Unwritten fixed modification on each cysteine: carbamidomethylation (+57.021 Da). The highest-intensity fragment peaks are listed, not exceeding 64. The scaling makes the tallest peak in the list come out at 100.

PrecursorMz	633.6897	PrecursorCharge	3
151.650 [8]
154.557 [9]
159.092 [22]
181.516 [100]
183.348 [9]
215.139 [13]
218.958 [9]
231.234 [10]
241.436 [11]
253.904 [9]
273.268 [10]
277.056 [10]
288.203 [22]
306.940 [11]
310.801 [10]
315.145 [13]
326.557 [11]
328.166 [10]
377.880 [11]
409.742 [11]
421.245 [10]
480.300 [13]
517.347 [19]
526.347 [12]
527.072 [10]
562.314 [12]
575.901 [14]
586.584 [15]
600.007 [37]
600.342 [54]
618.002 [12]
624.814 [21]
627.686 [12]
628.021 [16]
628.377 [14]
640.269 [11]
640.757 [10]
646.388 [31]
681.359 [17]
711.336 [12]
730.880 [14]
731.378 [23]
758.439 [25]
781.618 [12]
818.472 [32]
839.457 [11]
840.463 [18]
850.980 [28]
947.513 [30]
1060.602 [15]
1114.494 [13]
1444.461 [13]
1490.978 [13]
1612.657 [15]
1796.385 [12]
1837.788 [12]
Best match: TPGQALLSALETAETIRK
Reliability: 90%
Modifications: none
Error: -0.0 ppm
Backbone bonds with an ion: 8 of 17
Source protein: Flagellar associated protein (CHLRE_09g387689v5, A0A2K3DDV4)
Protein positions: 26-43
Marked peaks: 600.342 y(17)+++ iso1 | 600.007 y(17)+++ | 818.472 y(7) | 646.388 y(5) | 947.513 y(8) | 850.980 y(16)++ | 758.439 y(14)++ | 517.347 y(4) | 628.021 precursor-NH3+++ | 1060.602 y(9) | 628.377 y(5)-H2O | 627.686 precursor-H2O+++ | 409.742 y(7)++ | 839.457 b(9)

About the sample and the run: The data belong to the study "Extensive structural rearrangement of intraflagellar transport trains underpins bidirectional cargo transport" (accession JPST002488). Sample species: Chlamydomonas reinhardtii. Sample details: strain: CC-4422 (dhc1b-3, mt+); genotype: dhc1b-3 temperature-sensitive dynein-2 heavy chain mutant; material: cilia; treatment: 34 °C for 10 hours, in situ DSSO cross-linking; medium: Tris-acetate-phosphate (TAP); extract: DSSO cross-linked peptides, size exclusion chromatography fraction; fraction: SEC C4. Digested with trypsin. The mass spectrometer was Orbitrap Eclipse.